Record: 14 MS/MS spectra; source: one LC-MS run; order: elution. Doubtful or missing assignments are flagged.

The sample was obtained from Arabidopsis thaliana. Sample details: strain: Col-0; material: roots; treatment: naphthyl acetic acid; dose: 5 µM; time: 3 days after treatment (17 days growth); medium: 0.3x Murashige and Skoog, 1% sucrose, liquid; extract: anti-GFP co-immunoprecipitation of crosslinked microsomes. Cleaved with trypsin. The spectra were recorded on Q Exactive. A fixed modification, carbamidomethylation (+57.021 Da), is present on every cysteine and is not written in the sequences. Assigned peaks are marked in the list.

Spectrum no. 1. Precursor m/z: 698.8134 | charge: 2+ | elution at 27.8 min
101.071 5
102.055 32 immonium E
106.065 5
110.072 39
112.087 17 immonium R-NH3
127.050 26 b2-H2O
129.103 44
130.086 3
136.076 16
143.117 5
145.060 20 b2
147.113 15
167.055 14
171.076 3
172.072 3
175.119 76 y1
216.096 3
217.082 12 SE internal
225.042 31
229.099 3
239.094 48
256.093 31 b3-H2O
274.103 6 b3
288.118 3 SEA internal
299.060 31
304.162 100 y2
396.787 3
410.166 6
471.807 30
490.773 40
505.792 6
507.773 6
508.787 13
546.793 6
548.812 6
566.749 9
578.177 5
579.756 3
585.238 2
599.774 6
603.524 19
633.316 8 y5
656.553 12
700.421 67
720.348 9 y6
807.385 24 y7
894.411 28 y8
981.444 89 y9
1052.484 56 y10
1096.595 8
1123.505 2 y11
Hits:
  GSEAASSSSITDER: firm

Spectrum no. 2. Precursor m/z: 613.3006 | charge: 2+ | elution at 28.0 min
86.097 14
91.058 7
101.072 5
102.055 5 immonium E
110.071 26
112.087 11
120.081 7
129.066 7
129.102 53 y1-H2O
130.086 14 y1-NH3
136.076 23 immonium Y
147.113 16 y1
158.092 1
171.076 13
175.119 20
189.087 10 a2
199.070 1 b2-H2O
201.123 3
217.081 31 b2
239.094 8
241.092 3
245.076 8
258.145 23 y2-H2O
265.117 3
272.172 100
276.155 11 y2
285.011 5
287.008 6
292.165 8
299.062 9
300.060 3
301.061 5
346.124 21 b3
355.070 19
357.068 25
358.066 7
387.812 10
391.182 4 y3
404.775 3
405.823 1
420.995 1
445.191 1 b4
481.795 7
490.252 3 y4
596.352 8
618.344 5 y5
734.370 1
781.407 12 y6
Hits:
  TDEVYKVDEK: firm

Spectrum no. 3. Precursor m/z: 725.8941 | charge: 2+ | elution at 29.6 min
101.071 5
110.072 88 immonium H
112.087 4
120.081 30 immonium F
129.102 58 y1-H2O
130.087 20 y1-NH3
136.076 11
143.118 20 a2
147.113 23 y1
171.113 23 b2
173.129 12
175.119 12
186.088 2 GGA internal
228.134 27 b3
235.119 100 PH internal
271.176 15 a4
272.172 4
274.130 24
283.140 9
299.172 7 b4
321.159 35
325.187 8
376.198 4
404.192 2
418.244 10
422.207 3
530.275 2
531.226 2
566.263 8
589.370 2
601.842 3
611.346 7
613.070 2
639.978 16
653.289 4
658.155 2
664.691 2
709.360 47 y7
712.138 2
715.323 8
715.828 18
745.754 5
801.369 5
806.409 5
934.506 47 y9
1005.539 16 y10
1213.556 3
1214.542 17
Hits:
  LGGAFAPKPSSGPHK: firm

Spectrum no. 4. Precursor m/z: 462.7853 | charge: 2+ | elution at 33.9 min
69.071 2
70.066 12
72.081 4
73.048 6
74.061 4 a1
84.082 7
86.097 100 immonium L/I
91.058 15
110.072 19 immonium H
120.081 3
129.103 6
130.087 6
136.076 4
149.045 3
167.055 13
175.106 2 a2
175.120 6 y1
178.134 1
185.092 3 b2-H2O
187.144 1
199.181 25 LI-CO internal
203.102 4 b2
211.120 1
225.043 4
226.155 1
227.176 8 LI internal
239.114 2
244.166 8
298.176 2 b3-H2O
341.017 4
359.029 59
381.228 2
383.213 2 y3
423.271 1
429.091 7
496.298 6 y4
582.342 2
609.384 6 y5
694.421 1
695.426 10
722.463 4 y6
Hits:
  TTLIIAHR: tentative
  TTILIAHR: tentative

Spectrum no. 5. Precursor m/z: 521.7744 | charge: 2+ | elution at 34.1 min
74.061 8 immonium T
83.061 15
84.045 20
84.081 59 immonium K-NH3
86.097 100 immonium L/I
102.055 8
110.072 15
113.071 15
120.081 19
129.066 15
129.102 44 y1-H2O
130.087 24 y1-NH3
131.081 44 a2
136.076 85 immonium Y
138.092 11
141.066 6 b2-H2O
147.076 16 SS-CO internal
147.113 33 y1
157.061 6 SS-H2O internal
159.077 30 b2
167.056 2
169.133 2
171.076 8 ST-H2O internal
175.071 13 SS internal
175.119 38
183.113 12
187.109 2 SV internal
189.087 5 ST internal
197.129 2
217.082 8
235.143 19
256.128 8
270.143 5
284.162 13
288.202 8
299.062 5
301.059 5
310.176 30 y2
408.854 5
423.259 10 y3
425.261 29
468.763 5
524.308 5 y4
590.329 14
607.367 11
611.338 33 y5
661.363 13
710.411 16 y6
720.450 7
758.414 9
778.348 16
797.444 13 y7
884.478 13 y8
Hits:
  ASSSVSTLYK: firm

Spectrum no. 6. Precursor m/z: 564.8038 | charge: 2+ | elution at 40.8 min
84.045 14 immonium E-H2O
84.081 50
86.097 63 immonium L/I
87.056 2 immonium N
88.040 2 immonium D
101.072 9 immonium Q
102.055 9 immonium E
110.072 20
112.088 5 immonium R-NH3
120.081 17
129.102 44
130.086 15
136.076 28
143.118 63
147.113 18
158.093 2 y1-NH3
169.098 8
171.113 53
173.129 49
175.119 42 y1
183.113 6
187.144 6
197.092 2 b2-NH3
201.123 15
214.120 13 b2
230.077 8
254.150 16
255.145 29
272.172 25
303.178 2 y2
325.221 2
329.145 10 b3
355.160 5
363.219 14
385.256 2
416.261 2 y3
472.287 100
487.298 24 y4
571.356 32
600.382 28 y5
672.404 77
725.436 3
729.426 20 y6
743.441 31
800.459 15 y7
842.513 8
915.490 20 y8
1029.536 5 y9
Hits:
  VNDAEIALQR: firm

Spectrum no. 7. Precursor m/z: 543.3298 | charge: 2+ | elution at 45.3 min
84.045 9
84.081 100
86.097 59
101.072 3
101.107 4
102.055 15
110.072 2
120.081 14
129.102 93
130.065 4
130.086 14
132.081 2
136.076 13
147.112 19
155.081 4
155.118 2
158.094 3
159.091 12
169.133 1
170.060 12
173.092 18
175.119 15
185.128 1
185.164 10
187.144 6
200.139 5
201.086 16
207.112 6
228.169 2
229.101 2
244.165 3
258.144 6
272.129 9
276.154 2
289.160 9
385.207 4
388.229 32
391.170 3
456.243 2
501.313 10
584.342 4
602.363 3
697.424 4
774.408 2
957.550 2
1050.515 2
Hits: unknown

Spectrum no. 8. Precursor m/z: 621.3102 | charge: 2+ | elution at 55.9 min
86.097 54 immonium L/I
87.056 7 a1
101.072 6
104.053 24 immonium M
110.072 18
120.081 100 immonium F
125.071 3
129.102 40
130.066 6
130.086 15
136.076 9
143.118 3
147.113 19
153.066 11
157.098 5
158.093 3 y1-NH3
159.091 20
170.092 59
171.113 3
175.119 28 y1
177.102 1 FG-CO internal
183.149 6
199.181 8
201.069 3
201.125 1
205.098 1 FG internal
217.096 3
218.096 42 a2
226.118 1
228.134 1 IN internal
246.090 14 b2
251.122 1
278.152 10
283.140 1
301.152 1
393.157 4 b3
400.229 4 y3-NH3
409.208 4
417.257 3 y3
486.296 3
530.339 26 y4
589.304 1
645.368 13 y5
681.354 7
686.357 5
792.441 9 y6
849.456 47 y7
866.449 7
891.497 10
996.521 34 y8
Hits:
  NMFGFDINKR: firm

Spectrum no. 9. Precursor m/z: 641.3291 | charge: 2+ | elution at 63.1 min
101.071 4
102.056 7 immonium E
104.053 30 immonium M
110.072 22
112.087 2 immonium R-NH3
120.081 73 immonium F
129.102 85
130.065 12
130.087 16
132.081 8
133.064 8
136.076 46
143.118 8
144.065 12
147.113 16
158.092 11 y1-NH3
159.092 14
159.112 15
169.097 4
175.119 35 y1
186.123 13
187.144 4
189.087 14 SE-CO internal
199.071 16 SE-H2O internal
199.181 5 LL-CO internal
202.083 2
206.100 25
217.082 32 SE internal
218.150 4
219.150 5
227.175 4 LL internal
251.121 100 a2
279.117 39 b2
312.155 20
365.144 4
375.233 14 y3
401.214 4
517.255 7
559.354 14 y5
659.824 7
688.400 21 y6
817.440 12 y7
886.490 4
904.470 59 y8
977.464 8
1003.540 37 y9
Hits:
  MFVSEEALLSR: firm

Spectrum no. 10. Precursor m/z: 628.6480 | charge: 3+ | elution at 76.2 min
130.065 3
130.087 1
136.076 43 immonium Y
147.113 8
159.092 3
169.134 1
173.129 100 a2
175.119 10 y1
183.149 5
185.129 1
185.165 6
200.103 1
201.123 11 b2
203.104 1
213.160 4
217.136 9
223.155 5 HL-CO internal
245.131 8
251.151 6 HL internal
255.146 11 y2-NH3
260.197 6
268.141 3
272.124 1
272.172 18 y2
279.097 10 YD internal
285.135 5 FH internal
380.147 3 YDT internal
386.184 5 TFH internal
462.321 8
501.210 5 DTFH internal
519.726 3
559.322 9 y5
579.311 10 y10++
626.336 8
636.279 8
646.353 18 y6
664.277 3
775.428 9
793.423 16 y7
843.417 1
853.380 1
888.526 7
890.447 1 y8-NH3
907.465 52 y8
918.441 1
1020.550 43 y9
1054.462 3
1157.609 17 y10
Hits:
  SLYDTFHLNFSSSIPR: firm

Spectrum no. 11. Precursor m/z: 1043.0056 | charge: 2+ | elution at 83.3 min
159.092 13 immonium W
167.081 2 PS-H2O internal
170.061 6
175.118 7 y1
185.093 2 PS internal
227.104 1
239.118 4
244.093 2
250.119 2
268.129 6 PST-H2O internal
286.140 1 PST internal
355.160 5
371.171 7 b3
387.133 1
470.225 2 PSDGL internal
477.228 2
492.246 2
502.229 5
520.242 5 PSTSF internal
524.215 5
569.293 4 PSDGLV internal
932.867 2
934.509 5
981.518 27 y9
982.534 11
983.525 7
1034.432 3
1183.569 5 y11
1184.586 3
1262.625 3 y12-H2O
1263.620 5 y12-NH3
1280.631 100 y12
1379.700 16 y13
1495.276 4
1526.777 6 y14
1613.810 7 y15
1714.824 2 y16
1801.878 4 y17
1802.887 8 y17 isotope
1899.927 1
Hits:
  WPSTSFVPSDGLVTAMAYR: firm

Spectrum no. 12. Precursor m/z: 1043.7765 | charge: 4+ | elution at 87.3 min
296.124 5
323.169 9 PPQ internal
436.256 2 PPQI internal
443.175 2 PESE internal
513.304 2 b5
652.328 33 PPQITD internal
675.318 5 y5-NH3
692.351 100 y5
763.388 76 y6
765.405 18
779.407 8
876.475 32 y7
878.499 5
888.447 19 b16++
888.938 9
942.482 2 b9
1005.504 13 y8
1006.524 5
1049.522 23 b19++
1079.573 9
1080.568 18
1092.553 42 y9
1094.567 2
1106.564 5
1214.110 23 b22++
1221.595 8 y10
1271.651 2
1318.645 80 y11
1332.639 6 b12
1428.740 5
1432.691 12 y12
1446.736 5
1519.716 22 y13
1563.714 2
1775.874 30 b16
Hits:
  VITQAGEKDFQDLKSDPPQITDILSNPESEIAPSWFR: good

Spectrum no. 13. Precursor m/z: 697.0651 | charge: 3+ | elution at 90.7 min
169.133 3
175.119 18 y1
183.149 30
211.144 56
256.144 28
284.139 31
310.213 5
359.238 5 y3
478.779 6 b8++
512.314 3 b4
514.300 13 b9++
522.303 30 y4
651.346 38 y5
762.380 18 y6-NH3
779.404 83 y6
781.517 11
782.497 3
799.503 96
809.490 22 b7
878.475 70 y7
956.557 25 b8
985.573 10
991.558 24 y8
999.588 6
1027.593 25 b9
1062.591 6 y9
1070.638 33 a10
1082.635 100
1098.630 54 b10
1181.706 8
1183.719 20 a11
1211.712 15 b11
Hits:
  LLERPSLFAALVQEYALR: firm

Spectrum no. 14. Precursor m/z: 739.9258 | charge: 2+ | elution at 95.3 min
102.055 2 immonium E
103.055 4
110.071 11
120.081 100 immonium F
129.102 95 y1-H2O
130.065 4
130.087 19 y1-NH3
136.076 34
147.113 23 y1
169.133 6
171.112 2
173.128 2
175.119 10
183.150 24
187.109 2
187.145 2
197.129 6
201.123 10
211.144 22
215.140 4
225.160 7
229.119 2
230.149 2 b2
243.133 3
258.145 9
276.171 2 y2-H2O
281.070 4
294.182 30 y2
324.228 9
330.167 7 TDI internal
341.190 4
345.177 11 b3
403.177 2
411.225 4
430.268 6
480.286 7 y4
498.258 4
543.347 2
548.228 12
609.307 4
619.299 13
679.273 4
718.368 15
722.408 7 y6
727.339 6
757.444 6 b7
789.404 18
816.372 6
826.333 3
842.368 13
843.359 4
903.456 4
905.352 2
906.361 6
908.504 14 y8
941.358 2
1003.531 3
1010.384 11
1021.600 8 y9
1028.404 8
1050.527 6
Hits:
  KTDIISVLESVFK: firm